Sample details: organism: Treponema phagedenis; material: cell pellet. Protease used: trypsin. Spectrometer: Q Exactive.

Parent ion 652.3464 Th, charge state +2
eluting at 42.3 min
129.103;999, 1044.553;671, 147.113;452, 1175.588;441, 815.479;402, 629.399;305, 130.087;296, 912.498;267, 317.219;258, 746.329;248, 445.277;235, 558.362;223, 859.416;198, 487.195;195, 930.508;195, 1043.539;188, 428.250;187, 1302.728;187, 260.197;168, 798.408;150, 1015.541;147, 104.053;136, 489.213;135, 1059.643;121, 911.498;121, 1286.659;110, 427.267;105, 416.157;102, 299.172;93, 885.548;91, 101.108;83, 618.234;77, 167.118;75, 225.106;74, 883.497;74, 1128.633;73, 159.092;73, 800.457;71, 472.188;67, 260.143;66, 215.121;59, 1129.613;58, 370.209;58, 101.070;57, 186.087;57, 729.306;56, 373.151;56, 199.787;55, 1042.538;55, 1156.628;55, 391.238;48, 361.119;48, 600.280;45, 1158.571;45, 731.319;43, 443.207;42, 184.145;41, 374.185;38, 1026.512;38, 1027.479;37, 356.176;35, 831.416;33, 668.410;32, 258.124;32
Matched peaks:
mz,ion
147.113,y1
260.197,y2
317.219,y3
445.277,y4
558.362,y5
629.399,y6
815.479,y7
930.508,y8
1044.553,y9
1175.588,y10
260.143,b2
374.185,b3
489.213,b4
746.329,b6
859.416,b7
129.103,y1-H2O
130.087,y1-NH3
427.267,y4-H2O
428.250,y4-NH3
912.498,y8-H2O
1158.571,y10-NH3
356.176,b3-H2O
472.188,b4-NH3
729.306,b6-NH3
101.108,a1
831.416,a7
186.087,internal QG
258.124,internal WA
299.172,internal IQG
361.119,internal MND
370.209,internal AIQG
373.151,internal DWA
416.157,internal NDW
487.195,internal NDWA
101.070,imm. Q
104.053,imm. M
159.092,imm. W
Shortlist:
* KMNDWAIQGIK [99%]
Error: +2.1 ppm
Explained intensity: 77%
Protein: Arginine--tRNA ligase (argS, A0AAE6IVN8)
Residues: 246-256
Observed mass: 1302.678 Da
Residues whose order the peaks leave open: none
Likely co-fragmented peptide: QDTRPSLIMLK/2 at m/z 651.37, with y3 391.238, b7 798.408, b8 911.498, b9 1042.538